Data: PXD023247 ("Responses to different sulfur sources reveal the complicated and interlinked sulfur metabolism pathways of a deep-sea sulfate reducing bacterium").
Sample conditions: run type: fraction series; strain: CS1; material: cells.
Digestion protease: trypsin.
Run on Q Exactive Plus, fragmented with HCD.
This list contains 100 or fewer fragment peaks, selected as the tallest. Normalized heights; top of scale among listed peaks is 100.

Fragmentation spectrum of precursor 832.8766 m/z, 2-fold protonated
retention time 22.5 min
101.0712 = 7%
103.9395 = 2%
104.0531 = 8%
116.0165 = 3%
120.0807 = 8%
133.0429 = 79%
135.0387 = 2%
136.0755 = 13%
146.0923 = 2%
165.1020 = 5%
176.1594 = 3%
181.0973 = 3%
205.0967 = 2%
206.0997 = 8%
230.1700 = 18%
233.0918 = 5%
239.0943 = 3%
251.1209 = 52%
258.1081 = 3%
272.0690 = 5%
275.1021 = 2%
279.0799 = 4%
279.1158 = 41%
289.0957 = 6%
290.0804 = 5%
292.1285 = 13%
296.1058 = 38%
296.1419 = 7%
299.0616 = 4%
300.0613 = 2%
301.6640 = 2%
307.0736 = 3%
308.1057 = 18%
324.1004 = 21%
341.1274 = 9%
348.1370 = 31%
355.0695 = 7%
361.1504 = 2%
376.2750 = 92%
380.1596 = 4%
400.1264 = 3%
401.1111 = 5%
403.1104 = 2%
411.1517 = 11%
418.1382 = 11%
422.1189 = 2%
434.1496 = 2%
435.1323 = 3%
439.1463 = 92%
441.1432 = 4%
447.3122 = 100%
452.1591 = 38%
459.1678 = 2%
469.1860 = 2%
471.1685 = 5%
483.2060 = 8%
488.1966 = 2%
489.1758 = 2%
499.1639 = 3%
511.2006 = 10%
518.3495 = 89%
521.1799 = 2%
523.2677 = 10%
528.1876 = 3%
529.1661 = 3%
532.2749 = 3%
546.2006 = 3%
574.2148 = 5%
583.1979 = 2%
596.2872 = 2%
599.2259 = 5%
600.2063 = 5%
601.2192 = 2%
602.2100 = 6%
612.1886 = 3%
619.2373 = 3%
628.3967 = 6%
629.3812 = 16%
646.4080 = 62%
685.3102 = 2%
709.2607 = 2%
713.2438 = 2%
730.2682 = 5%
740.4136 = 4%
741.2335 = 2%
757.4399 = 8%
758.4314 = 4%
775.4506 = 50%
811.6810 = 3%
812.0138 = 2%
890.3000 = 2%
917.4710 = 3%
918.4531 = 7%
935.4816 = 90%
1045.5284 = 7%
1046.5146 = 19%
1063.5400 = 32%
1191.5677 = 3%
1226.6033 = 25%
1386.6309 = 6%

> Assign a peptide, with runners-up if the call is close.
MFC(cam)YQC(cam)EQAAK(tmt)
Conf.: almost certain, 99%

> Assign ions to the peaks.
m/z 101.0712: Q immonium
m/z 104.0531: M immonium
m/z 120.0807: F immonium
m/z 133.0429: C(cam) immonium
m/z 136.0755: Y immonium
m/z 230.1700: intact tag
m/z 251.1209: a2
m/z 258.1081: int(EQ)
m/z 272.0690: int(C(cam)E-H2O)
m/z 279.1158: b2
m/z 289.0957: int(QC(cam))
m/z 290.0804: int(C(cam)E)
m/z 292.1285: int(YQ)
m/z 296.1058: int(C(cam)Y-CO)
m/z 308.1057: int(FC(cam))
m/z 324.1004: int(C(cam)Y)
m/z 376.2750: y1
m/z 400.1264: int(QC(cam)E-H2O)
m/z 411.1517: a3
m/z 418.1382: int(QC(cam)E)
m/z 439.1463: b3
m/z 447.3122: y2
m/z 452.1591: int(C(cam)YQ)
m/z 471.1685: int(FC(cam)Y)
m/z 489.1758: int(C(cam)EQA)
m/z 518.3495: y3
m/z 523.2677: y7-H2O 2+
m/z 532.2749: y7 2+
m/z 546.2006: int(QC(cam)EQ)
m/z 574.2148: a4
m/z 599.2259: int(FC(cam)YQ)
m/z 602.2100: b4
m/z 612.1886: int(C(cam)YQC(cam))
m/z 628.3967: y4-H2O
m/z 629.3812: y4-NH3
m/z 646.4080: y4
m/z 685.3102: y9-NH3 2+
m/z 713.2438: b5-NH3
m/z 730.2682: b5
m/z 757.4399: y5-H2O
m/z 758.4314: y5-NH3
m/z 775.4506: y5
m/z 890.3000: b6
m/z 917.4710: y6-H2O
m/z 918.4531: y6-NH3
m/z 935.4816: y6
m/z 1045.5284: y7-H2O
m/z 1046.5146: y7-NH3
m/z 1063.5400: y7
m/z 1226.6033: y8
m/z 1386.6309: y9

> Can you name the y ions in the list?
y1, y2, y3, y4, y5, y6, y7, y8 and y9.

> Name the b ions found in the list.
b2, b3, b4, b5 and b6.